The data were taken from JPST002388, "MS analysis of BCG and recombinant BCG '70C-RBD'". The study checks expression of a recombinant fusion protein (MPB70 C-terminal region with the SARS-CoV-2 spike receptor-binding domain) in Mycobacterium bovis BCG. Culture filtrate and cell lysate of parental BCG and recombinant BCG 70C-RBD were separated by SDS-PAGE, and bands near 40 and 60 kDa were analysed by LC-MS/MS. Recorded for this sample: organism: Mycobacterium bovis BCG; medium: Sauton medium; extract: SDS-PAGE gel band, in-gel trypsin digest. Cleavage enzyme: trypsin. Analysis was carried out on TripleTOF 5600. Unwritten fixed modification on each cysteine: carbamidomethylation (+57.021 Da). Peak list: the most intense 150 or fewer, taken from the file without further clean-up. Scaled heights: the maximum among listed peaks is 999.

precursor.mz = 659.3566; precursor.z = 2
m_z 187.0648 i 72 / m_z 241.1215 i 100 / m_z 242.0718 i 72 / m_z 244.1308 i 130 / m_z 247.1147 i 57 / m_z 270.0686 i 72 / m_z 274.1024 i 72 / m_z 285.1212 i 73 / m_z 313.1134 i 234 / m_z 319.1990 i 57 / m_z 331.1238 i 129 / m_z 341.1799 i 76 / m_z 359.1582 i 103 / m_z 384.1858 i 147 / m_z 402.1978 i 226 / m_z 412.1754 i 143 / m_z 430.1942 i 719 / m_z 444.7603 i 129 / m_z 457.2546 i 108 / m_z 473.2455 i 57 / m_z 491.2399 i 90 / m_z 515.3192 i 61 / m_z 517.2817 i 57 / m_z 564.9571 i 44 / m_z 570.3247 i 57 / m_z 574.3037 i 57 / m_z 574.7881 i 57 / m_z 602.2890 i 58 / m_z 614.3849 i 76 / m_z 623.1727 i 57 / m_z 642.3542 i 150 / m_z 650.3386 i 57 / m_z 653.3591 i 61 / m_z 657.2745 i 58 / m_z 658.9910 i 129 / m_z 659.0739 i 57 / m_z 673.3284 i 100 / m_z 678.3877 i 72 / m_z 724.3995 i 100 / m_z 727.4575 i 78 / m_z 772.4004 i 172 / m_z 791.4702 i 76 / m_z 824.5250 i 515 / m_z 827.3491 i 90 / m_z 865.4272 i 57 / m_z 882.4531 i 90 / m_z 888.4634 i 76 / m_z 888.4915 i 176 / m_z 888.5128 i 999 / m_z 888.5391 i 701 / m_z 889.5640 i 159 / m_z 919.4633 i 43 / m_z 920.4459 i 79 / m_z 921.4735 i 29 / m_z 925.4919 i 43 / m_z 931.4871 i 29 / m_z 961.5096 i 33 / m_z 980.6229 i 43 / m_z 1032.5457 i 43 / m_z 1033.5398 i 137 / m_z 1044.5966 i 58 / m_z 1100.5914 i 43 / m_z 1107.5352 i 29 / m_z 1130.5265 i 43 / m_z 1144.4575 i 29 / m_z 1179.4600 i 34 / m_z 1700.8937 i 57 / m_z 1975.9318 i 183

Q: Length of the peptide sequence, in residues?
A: Residues: 13.

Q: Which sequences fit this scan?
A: ADSGVPIVM(ox)LTAK
Assignment confidence: 0.99

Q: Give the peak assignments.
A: 319.1990 is y3 +TAK, 678.3877 is y6 +VM(ox)L, 791.4702 is y7 +I, 888.5128 is y8 +P, 444.7603 is y8(2+), 1044.5966 is y10 +GV, 274.1024 is b3 +ADS, 331.1238 is b4 +G, 430.1942 is b5 +V, 515.3192 is y5-CH4SO, 614.3849 is y6-CH4SO, 824.5250 is y8-CH4SO, 313.1134 is b4-H2O, 412.1754 is b5-H2O, 402.1978 is a5, 650.3386 is p-H2O(2+), 244.1308 is int SGV, 341.1799 is int SGVP

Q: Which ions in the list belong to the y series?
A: y3, y6, y7, y8 and y10.

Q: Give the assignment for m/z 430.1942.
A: At m/z 430.1942: b5, corresponding to the first 5 residues (ADSGV), charge 1+.

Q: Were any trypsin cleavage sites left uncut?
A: There are none.

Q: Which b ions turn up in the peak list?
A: b3, b4 and b5.